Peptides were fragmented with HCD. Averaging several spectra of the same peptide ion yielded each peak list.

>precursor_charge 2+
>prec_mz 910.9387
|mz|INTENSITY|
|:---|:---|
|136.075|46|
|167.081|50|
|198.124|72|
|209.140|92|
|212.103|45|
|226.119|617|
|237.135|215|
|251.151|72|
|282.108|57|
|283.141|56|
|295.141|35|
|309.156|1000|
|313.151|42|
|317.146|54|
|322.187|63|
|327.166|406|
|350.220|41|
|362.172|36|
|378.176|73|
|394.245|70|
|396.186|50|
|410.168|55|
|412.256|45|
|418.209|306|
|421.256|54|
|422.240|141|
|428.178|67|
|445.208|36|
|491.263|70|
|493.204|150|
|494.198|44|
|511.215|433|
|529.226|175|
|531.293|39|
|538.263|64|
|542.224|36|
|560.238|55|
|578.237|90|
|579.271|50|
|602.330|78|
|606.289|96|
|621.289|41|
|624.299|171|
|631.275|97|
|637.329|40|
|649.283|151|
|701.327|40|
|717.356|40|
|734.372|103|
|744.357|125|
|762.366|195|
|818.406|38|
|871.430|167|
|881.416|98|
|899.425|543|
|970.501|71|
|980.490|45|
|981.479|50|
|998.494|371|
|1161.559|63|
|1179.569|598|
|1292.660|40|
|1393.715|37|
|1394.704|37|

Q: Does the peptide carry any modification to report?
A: None.

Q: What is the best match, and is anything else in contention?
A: DSPQTIPTYTDALHVY
Estimated probability: 99%
Also possible: nothing close

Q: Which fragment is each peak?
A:
| m/z | ion |
|---|---|
| 309.156 | internal PQT-H2O |
| 1179.569 | y10 |
| 511.215 | b5-H2O |
| 327.166 | internal PQT |
| 418.209 | y3 |
| 529.226 | b5 |
| 624.299 | b6-H2O |
| 649.283 | internal PTYTDA |
| 602.330 | y5 |
| 428.178 | b4 |
| 1161.559 | y10-H2O |
| 322.187 | internal ALH |
| 282.108 | b3-H2O |
| 410.168 | b4-H2O |
| 421.256 | internal ALHV |
| 136.075 | immonium Y |
| 313.151 | internal SPQ |
| 350.220 | internal LHV |
| 1292.660 | y11 |
| 717.356 | y6 |
| 531.293 | y4 |
| 818.406 | y7 |
| 362.172 | internal PTY |
| 295.141 | internal SPQ-H2O |

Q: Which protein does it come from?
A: Caspase-14 (CASP14, P31944), residues 154 to 169.

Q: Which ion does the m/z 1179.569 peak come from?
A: Identity of m/z 1179.569: y10 - the last 10 residues (PTYTDALHVY), charge 1+.

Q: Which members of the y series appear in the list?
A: y3, y4, y5, y6, y7, y10 and y11.

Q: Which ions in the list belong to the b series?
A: b4 and b5.